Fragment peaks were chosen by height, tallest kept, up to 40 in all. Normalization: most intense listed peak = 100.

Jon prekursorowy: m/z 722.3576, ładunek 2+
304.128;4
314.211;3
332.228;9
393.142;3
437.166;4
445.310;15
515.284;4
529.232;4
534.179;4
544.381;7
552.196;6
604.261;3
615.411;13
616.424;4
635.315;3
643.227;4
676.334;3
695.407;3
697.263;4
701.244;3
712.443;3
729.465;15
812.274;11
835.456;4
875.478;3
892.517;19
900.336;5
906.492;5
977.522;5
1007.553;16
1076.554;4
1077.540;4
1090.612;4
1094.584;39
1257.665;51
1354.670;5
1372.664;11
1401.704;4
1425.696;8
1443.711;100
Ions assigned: 332.228 y2; 393.142 DYN internal; 437.166 b4; 445.310 y3; 534.179 b5-H2O; 544.381 y4; 552.196 b5; 615.411 y5; 712.443 y6-NH3; 729.465 y6; 812.274 b7-NH3; 892.517 y7; 900.336 b8; 1007.553 y8; 1076.554 y9-H2O; 1077.540 y9-NH3; 1094.584 y9; 1257.665 y10; 1354.670 y11-H2O; 1372.664 y11; 1443.711 prec
Peptide call: ADYSDYNAVIK[+57.0215]K
ID confidence: 70%
Other candidates: ADYSDYNAVIKK[+57.0215] (5%)
The fragments leave the site open.
Measured neutral mass: 1442.701 Da

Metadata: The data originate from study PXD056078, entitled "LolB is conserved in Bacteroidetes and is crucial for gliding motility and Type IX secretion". Organism of origin: Flavobacterium johnsoniae. Digestion protease: trypsin. Analysis was carried out on timsTOF Pro.